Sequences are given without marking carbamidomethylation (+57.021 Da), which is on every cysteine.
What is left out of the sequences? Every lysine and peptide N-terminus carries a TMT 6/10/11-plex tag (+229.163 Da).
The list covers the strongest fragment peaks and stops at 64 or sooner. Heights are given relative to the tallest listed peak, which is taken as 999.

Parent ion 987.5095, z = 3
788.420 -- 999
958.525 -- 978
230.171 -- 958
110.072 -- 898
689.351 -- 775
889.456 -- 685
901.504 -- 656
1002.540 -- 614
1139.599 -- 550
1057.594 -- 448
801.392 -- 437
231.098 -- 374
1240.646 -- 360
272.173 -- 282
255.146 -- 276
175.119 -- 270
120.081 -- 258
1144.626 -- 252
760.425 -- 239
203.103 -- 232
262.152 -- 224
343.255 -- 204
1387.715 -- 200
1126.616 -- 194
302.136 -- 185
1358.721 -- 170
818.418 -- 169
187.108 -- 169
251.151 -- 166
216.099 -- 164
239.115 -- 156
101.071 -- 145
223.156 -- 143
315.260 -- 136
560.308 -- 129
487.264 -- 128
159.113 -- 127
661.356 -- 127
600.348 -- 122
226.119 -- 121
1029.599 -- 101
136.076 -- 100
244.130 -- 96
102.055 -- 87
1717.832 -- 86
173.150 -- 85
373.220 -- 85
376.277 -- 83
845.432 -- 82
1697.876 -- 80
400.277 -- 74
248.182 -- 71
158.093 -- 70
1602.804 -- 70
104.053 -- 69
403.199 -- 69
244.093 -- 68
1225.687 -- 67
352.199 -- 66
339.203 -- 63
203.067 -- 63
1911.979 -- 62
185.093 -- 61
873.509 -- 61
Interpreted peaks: b5 at 788.420, b7 at 958.525, tag ion at 230.171, imm. H at 110.072, b4 at 689.351, y7 at 889.456, b6 at 901.504, y8 at 1002.540, y9 at 1139.599, b8 at 1057.594, y6-NH3 at 801.392, y10 at 1240.646, y2 at 272.173, y2-NH3 at 255.146, y1 at 175.119, imm. F at 120.081, b9 at 1144.626, a5 at 760.425, b1 at 343.255, y11 at 1387.715, b9-H2O at 1126.616, int(SVD) at 302.136, b11 at 1358.721, y6 at 818.418, int(VS) at 187.108, int(HL) at 251.151, int(SQ) at 216.099, int(TH) at 239.115, imm. Q at 101.071, int(HL-CO) at 223.156, a1 at 315.260, b3 at 560.308, y4 at 487.264, int(VS-CO) at 159.113, a4 at 661.356, y5 at 600.348, int(GVS-H2O) at 226.119, a8 at 1029.599, int(GVS) at 244.130, imm. E at 102.055, y14 at 1717.832, y3 at 373.220, b2 at 400.277, y1-NH3 at 158.093, y13 at 1602.804, int(LAW[+31.9898]) at 403.199, b10-H2O at 1225.687, int(THL) at 352.199, int(DS) at 203.067, a6 at 873.509
Best match: LGCEVLGVSVDSQFTHLAW[+31.9898]INTPR
P(correct): 90%
Formula: C128[13C]4H207N34[15N]O40S
Monoisotopic mass: 2959.5065 Da
Error: +0.1 ppm
Explained intensity: 89%
Source protein: Peroxiredoxin-2 (PRDX2, P32119)
Precursor neutral mass: 2959.507 Da
Order not fixed by the main ion series: S12-Q13

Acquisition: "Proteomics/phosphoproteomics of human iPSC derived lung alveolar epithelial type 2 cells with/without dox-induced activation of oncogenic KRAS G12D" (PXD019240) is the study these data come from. The sample material stems from Homo sapiens. Sample conditions: strain: iPSC line with NKX2-1 GFP and SFTPC tdTomato reporters; material: iPSC-derived alveolar epithelial type 2 cells; genotype: doxycycline-inducible KRAS G12D in AAVS1; extract: whole proteome; tmt mix: doxycycline vs vehicle. Protein digestion was performed with trypsin. MS used: Q Exactive HF-X. Fragment m/z values are singly charged equivalents where a charge could be assigned, and as recorded otherwise.